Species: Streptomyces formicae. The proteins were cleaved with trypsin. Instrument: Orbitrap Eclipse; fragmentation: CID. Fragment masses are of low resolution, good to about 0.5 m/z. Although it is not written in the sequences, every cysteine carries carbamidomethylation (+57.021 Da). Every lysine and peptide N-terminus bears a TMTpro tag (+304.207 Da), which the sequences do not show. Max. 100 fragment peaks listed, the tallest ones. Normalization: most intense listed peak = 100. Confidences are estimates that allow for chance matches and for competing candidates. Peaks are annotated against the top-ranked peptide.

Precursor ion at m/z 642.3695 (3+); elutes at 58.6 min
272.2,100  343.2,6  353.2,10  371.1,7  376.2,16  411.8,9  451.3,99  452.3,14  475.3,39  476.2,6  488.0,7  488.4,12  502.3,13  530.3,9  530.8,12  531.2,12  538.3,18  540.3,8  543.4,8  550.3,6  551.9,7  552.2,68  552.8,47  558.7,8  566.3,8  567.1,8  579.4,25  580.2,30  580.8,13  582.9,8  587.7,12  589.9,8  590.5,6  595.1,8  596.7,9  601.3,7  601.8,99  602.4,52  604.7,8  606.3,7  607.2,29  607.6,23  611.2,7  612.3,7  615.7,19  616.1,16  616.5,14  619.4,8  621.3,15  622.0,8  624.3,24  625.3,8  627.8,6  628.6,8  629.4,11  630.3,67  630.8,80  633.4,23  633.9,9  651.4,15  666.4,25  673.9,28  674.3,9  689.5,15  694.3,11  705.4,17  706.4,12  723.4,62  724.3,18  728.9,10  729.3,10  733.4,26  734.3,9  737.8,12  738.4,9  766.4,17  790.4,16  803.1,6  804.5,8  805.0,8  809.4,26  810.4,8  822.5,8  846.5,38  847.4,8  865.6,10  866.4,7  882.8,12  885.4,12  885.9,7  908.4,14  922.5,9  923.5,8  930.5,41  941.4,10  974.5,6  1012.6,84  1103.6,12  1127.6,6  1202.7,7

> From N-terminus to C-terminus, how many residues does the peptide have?
Residues: 13.

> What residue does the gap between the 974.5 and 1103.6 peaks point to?
The spacing of 129.1 matches glutamate (E), whose residue mass is 129.0.

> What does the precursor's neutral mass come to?
Take the m/z, subtract 1.00728, multiply what remains by 3, and you get 1924.087 Da.

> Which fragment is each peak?
411.8 = y5^2, 451.3 = y1, 452.3 = y1 isotope, 488.0 = b7^2, 540.3 = y7^2, 543.4 = b8-H2O^2, 552.2 = b8^2, 579.4 = y2, 596.7 = y8^2, 601.8 = b9^2, 606.3 = a4, 621.3 = b10-H2O^2, 630.8 = b10^2, 666.4 = y3, 673.9 = b11^2, 705.4 = y4-H2O or a5, 723.4 = y4, 724.3 = y4 isotope, 728.9 = b12-H2O^2, 733.4 = b5, 734.3 = b5 isotope, 737.8 = b12^2, 804.5 = y5-H2O, 822.5 = y5, 846.5 = b6, 847.4 = b6 isotope, 974.5 = b7, 1103.6 = b8, 1202.7 = b9

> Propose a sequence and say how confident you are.
1) SGQGVIQEVGSQK (0.99)

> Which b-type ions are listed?
b5, b6, b7, b8, b9, b10, b11 and b12.

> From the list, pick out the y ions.
y1, y2, y3, y4, y5, y7 and y8.

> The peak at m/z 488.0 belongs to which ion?
That peak, m/z 488.0, is b7^2: the first 7 residues (SGQGVIQ), charge 2+.